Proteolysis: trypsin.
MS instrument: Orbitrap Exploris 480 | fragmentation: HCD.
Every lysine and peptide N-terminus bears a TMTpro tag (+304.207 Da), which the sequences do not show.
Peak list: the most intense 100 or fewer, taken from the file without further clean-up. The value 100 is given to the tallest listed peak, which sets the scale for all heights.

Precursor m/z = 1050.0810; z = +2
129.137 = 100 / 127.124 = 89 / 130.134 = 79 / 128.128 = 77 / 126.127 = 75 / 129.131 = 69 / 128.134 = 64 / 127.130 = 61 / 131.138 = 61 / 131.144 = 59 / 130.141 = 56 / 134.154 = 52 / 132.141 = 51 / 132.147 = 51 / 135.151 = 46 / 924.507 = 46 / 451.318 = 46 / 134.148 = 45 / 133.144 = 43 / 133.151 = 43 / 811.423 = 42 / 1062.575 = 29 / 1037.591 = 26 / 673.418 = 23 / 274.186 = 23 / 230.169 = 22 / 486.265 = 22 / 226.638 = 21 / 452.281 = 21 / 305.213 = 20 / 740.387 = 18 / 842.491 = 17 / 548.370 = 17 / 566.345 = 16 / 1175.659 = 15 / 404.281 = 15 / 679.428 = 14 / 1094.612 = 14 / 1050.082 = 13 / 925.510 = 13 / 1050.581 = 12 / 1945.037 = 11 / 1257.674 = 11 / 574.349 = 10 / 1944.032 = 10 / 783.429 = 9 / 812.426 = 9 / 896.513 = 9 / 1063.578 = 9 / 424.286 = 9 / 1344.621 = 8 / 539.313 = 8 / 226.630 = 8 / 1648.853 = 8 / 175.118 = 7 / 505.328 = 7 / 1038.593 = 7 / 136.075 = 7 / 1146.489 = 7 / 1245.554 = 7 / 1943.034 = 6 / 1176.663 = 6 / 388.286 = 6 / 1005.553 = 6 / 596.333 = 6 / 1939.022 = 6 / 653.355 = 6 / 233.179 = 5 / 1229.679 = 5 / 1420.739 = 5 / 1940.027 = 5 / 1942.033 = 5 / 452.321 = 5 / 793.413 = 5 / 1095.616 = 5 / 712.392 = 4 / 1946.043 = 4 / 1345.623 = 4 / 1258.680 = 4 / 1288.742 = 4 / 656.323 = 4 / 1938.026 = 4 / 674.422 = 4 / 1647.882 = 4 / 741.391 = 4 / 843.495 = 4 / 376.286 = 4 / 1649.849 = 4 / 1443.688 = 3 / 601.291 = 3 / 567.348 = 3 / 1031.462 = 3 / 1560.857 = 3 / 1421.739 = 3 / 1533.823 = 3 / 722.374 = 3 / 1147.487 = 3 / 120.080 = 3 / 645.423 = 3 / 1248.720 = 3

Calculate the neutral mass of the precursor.
2098.147 Da [(m/z − 1.00728) × 2].

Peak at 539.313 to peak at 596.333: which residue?
Delta = 57.020; match: glycine (G) (residue mass 57.021).

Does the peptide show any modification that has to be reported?
Modifications to report: none.

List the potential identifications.
1) FSGGSAIIGYYLDK | 99%

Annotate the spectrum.
immonium F = 120.080; reporter ion = 126.127; reporter ion = 127.124; reporter ion = 127.130; reporter ion = 128.128; reporter ion = 128.134; reporter ion = 129.131; reporter ion = 129.137; reporter ion = 130.134; reporter ion = 130.141; reporter ion = 131.138; reporter ion = 131.144; reporter ion = 132.141; reporter ion = 132.147; reporter ion = 133.144; reporter ion = 133.151; reporter ion = 134.148; reporter ion = 134.154; reporter ion = 135.151; immonium Y = 136.075; whole tag = 305.213; a1+ = 424.286; y1+ = 451.318; b1+ = 452.281; y1+ isotope = 452.321; b2+ = 539.313; y2+ = 566.345; y2+ isotope = 567.348; b3+ = 596.333; b4+ = 653.355; y3+ = 679.428; a5+ = 712.392; b5-H2O+ = 722.374; b5+ = 740.387; b5+ isotope = 741.391; a6+ = 783.429; b6-H2O+ = 793.413; b6+ = 811.423; b6+ isotope = 812.426; y4+ = 842.491; y4+ isotope = 843.495; a7+ = 896.513; b7+ = 924.507; b7+ isotope = 925.510; y5+ = 1005.553; b8+ = 1037.591; b8+ isotope = 1038.593; precursor++ = 1050.082; precursor++ isotope = 1050.581; y6+ = 1062.575; y6+ isotope = 1063.578; b9+ = 1094.612; b9+ isotope = 1095.616; y7+ = 1175.659; y7+ isotope = 1176.663; a10+ = 1229.679; b10+ = 1257.674; b10+ isotope = 1258.680; y8+ = 1288.742; b11+ = 1420.739; b11+ isotope = 1421.739; b12+ = 1533.823; y12+ = 1560.857; y13+ = 1647.882; b13+ = 1648.853; b13+ isotope = 1649.849

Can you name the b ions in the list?
b1, b2, b3, b4, b5, b6, b7, b8, b9, b10, b11, b12 and b13.

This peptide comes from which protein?
Myomesin 2 (Myom2, Q14BI5), residues 736 to 749.

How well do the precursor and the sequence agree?
-5.8 ppm, based on a calculated m/z of 1050.0871.